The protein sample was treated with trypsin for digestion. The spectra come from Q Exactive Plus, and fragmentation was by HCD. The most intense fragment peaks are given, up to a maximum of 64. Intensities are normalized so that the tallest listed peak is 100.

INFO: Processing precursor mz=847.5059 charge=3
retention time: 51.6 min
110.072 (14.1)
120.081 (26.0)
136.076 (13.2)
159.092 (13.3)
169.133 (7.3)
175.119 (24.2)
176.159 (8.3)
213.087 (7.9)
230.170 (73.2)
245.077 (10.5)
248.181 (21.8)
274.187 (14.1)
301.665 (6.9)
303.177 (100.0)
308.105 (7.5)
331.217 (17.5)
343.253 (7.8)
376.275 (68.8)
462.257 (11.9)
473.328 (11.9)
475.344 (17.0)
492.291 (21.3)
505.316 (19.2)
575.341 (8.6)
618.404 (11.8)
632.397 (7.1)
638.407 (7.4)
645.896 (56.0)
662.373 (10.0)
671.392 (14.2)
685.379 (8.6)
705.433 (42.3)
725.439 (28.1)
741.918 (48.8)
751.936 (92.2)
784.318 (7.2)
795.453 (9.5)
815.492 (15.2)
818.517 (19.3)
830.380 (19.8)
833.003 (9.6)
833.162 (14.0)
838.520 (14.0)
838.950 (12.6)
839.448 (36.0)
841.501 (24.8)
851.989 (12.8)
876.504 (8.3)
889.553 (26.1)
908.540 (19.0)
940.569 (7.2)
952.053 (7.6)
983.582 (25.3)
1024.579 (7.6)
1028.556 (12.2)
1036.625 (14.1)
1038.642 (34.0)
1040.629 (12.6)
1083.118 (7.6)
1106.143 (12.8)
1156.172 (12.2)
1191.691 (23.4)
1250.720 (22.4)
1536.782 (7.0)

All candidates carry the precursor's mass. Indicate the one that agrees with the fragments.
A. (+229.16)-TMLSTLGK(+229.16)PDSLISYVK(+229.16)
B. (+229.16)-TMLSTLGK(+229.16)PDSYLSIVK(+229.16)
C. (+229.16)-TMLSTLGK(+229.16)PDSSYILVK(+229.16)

A - (+229.16)-TMLSTLGK(+229.16)PDSLISYVK(+229.16).

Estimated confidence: 0.99
Peaks accounted for:
ion	m/z
Y immonium	136.076
internal-PD	213.087
tag ion	230.170
b1+	331.217
y1+	376.275
b2+	462.257
y2+	475.344
b3+	575.341
y3+	638.407
b8++	645.896
b4+	662.373
y4+	725.439
b10++	751.936
b11++	795.453
y11++	833.003
y5+	838.520
prec-H2O+++	841.501
b12++	851.989
b6+	876.504
b13++	908.540
b14++	952.053
y14++	983.582
b15-H2O++	1024.579
y7+	1038.642
b16++	1083.118
y9+	1250.720